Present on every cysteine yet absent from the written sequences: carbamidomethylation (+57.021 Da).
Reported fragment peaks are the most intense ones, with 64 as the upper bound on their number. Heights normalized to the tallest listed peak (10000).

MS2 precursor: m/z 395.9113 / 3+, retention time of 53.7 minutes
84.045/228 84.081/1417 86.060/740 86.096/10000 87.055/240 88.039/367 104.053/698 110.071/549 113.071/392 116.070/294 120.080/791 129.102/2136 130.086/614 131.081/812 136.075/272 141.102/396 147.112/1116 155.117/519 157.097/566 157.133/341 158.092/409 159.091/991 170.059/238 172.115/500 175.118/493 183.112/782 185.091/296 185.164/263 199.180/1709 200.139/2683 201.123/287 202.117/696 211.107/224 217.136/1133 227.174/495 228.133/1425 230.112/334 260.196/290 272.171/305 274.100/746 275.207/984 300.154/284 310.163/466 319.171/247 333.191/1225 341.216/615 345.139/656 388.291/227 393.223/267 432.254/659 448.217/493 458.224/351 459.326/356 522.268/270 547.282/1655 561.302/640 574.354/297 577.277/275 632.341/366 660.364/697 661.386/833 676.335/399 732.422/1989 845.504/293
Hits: {"IINIASDAIKK": 0.99}
Mods: none; Molecular formula: C53H96N14O16; Calculated monoisotopic mass: 1184.7129 Da; Explained intensity: 49%; Backbone bonds with an ion: 9 of 10; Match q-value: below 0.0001; Neutral mass: 1184.712 Da; Order not shown by the fragments: none
Ion assignments:
- K-17 immonium, 84.081
- L/I immonium, 86.096
- N immonium, 87.055
- D immonium, 88.039
- y1-18, 129.102
- y1-17, 130.086
- y1, 147.112
- a2, 199.180
- b2, 227.174
- int ASD, 274.100
- y2, 275.207
- int DAI, 300.154
- b3, 341.216
- int ASDA, 345.139
- y3, 388.291
- y4, 459.326
- y5, 574.354
- y6, 661.386
- y7, 732.422
- y8, 845.504

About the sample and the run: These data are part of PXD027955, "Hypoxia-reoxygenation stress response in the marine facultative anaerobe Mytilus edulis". The sample is from Mytilus edulis. Sample conditions: material: digestive gland mitochondria; extract: phosphoprotein enrichment; treatment: normoxic control. Digestion protease: trypsin. Run on Q Exactive.